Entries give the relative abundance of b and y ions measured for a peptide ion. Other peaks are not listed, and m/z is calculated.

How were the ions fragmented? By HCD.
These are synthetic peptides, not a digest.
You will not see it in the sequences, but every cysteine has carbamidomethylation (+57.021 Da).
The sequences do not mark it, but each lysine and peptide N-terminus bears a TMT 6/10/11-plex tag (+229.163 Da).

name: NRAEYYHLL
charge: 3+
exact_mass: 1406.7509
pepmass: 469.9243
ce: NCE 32
peakList:
  132.102: 30  # y1
  245.186: 110  # y2
  250.661: 10  # b2++
  350.701: 80  # b4++
  382.245: 10  # y3
  432.232: 340  # b5++
  513.764: 999  # b6++
  582.293: 659  # b7++
  638.835: 10  # b8++
  700.394: 10  # b4
  863.457: 30  # b5
  1026.521: 110  # b6

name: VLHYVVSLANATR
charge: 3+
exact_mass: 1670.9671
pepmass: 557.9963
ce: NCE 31
peakList:
  175.119: 40  # y1
  276.167: 10  # y2
  290.194: 659  # b3++
  329.239: 30  # b1
  347.204: 20  # y3
  371.726: 999  # b4++
  421.260: 519  # b5++
  442.323: 180  # b2
  461.247: 90  # y4
  470.795: 150  # b6++
  514.311: 70  # b7++
  532.284: 220  # y5
  579.382: 480  # b3
  606.371: 10  # b9++
  645.368: 110  # y6
  732.400: 360  # y7
  742.445: 50  # b4
  831.468: 340  # y8
  841.513: 20  # b5
  930.537: 110  # y9
  1093.600: 20  # y10

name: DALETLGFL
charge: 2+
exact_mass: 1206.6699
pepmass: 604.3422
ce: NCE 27
peakList:
  132.102: 30  # y1
  279.170: 240  # y2
  336.192: 50  # y3
  529.318: 60  # b3
  658.361: 170  # b4
  759.409: 350  # b5
  872.493: 240  # b6
  929.514: 999  # b7
  1076.583: 90  # b8

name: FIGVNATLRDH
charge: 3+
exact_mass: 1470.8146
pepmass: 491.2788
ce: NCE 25
peakList:
  156.077: 250  # y1
  270.648: 40  # y4++
  271.104: 40  # y2
  321.172: 210  # y5++
  356.690: 200  # y6++
  377.239: 60  # b1
  413.712: 400  # y7++
  427.205: 130  # y3
  463.246: 50  # y8++
  490.323: 120  # b2
  540.289: 400  # y4
  547.344: 999  # b3
  601.366: 60  # b9++
  641.337: 559  # y5
  646.413: 619  # b4
  658.880: 260  # b10++
  712.374: 280  # y6
  760.456: 280  # b5
  826.417: 210  # y7
  831.493: 80  # b6
  932.540: 10  # b7

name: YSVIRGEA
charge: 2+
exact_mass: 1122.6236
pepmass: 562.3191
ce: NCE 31
peakList:
  219.098: 59  # y2
  393.234: 323  # b1
  424.763: 970  # b5++
  432.220: 88  # y4
  453.274: 103  # b6++
  480.266: 220  # b2
  517.795: 955  # b7++
  545.304: 162  # y5
  579.334: 999  # b3
  644.373: 132  # y6
  692.418: 881  # b4
  731.405: 823  # y7

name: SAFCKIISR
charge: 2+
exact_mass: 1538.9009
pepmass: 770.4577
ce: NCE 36
peakList:
  175.119: 999  # y1
  262.151: 220  # y2
  317.202: 619  # b1
  375.235: 150  # y3
  388.239: 410  # b2
  488.319: 150  # y4
  526.802: 380  # b5++
  535.308: 190  # b3
  583.344: 589  # b6++
  639.886: 749  # b7++
  683.402: 370  # b8++
  695.338: 120  # b4
  845.577: 110  # y5
  1005.608: 190  # y6
  1052.596: 270  # b5
  1152.676: 450  # y7
  1165.680: 300  # b6
  1223.713: 450  # y8
  1278.764: 130  # b7
  1365.797: 729  # b8

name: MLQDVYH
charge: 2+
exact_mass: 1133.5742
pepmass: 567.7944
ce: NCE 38
peakList:
  156.077: 959  # y1
  319.140: 200  # y2
  361.211: 140  # b1
  418.208: 20  # y3
  474.295: 140  # b2
  602.353: 90  # b3
  717.380: 999  # b4
  816.449: 270  # b5
  979.512: 80  # b6

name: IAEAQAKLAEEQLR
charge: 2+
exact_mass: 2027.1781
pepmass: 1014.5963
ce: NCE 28
peakList:
  175.119: 726  # y1
  288.203: 91  # y2
  343.254: 999  # b1
  414.291: 409  # b2
  416.262: 681  # y3
  543.334: 772  # b3
  545.304: 908  # y4
  614.371: 363  # b4
  674.347: 182  # y5
  707.914: 91  # y10++
  742.430: 409  # b5
  743.433: 954  # y11++
  745.384: 318  # y6
  807.954: 91  # y12++
  813.467: 227  # b6
  843.473: 545  # y13++
  858.468: 318  # y7
  870.998: 136  # b12++
  927.540: 500  # b13++
  1170.725: 227  # b7
  1215.726: 136  # y8
  1283.809: 136  # b8
  1286.763: 182  # y9
  1483.888: 136  # b10
  1485.859: 136  # y11
  1612.931: 136  # b11